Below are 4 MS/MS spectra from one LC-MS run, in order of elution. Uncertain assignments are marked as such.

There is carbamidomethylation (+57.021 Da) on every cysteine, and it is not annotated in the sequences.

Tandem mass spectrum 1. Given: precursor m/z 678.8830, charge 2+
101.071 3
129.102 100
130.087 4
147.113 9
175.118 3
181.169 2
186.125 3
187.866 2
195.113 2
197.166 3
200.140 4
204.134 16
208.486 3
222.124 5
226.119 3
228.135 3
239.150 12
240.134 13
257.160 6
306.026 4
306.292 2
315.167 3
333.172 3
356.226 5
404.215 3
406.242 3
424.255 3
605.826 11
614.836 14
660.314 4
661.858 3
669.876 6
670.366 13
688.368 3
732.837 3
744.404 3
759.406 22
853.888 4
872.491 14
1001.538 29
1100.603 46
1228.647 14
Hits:
1. KQVEIAQREGAK (0.99)
Identified fragments:
- 101.07: imm Q
- 129.10: y1-H2O+
- 130.09: y1-NH3+
- 147.11: y1+
- 200.14: y2-H2O+
- 228.14: int. QV
- 239.15: b2-H2O+
- 240.13: b2-NH3+
- 257.16: b2+
- 356.23: b3+
- 404.22: y4+
- 605.83: b11++
- 614.84: y11++
- 669.88: p-H2O++
- 670.37: p-NH3++
- 688.37: y6+
- 759.41: y7+
- 872.49: y8+
- 1001.54: y9+
- 1100.60: y10+
- 1228.65: y11+

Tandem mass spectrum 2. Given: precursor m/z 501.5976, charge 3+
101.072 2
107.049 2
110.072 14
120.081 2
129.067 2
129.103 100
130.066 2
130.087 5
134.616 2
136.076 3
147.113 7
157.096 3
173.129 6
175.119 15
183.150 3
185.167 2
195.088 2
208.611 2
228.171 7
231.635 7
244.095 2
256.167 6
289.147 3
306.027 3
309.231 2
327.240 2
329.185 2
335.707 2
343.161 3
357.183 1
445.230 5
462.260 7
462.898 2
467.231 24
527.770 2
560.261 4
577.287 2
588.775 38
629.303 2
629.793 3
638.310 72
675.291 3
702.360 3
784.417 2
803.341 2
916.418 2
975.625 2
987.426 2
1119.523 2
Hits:
1. VKVGADLQDDMRR (0.99)
Identified fragments:
- 101.07: imm Q
- 129.07: int. GA
- 129.10: int. VG-CO
- 157.10: int. VG
- 175.12: y1+
- 228.17: b2+
- 231.64: y3++
- 244.10: int. QD
- 289.15: y4++
- 309.23: b3-H2O+
- 327.24: b3+
- 343.16: int. VGAD
- 445.23: y3-NH3+
- 462.26: y3+
- 467.23: y7++
- 560.26: y9++
- 577.29: y4+
- 588.78: y10++
- 629.30: y11-H2O++
- 629.79: y11-NH3++
- 638.31: y11++
- 675.29: y5-NH3+
- 702.36: y12++
- 803.34: y6-NH3+
- 1119.52: y9+

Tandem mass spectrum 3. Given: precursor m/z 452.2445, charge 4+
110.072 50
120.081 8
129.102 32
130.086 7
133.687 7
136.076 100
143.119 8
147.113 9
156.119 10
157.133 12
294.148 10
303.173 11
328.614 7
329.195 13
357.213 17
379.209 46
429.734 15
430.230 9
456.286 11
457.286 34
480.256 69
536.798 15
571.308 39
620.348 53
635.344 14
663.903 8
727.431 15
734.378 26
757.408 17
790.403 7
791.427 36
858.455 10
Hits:
1. KDLVDYITTHYKGPR (0.99)
Identified fragments:
- 110.07: imm H
- 136.08: imm Y
- 329.20: y3+
- 357.21: b3+
- 379.21: y6++
- 429.73: y7++
- 456.29: b4+
- 457.29: y4+
- 480.26: y8++
- 536.80: y9++
- 571.31: b5+
- 620.35: y5+
- 734.38: b6+
- 757.41: y6+
- 858.46: y7+

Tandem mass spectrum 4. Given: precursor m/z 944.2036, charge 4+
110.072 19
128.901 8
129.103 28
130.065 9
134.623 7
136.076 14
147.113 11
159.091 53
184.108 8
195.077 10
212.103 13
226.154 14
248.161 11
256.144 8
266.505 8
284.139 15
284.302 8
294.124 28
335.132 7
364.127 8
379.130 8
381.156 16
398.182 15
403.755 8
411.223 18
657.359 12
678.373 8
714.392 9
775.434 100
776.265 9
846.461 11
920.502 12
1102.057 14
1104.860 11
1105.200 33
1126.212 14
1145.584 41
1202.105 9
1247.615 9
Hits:
1. NPWSMDENLM[+15.9949]HISYEAGILENPKNQAPPGLYTK (0.45)
2. NPWSM[+15.9949]DENLMHISYEAGILENPKNQAPPGLYTK (0.40)
Identified fragments (first sequence):
- 110.07: imm H
- 129.10: y1-H2O+
- 136.08: imm Y
- 147.11: y1+
- 159.09: imm W
- 184.11: a2+
- 195.08: b2-NH3+
- 212.10: b2+
- 226.15: int. PK
- 248.16: y2+
- 256.14: int. PW-CO
- 284.14: int. PW
- 381.16: b3-NH3+
- 398.18: b3+
- 411.22: y3+
- 657.36: y12++
- 678.37: y6+
- 714.39: y13++
- 775.43: y7+
- 846.46: y8+
- 920.50: y17++
- 1102.06: y20++
- 1126.21: y30+++
- 1145.58: y21++

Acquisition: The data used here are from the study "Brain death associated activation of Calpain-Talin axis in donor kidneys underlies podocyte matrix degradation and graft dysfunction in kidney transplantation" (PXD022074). The sample derives from Homo sapiens. Sample details: run type: fraction series; material: kidney cortex biopsy, pooled; fraction: gel slice 14. Proteins were digested with trypsin. Spectrometer: Q Exactive HF.